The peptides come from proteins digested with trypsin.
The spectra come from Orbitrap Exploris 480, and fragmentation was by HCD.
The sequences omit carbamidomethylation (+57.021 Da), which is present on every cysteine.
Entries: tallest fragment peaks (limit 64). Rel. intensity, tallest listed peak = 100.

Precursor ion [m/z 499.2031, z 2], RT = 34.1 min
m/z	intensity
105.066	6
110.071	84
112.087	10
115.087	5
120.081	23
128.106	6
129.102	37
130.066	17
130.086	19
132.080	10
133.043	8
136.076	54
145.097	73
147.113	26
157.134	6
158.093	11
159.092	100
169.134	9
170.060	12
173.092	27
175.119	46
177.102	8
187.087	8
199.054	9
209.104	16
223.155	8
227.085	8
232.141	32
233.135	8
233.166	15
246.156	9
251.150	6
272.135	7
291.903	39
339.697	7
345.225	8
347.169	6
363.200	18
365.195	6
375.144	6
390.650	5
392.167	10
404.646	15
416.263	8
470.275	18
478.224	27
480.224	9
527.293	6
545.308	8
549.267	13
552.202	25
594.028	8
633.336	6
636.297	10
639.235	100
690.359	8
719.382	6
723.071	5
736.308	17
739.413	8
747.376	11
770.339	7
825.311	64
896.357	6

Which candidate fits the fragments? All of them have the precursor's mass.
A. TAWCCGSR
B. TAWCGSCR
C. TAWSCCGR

Final answer: C, TAWSCCGR.

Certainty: confident, 99%
Annotated peaks: imm. R-NH3 at 112.087, imm. C(cam) at 133.043, a2 at 145.097, y1-NH3 at 158.093, imm. W at 159.092, b2 at 173.092, y1 at 175.119, y2 at 232.141, y3-NH3 at 375.144, y3 at 392.167, y6-NH3++ at 404.646, y4 at 552.202, y5 at 639.235, y6 at 825.311, y7 at 896.357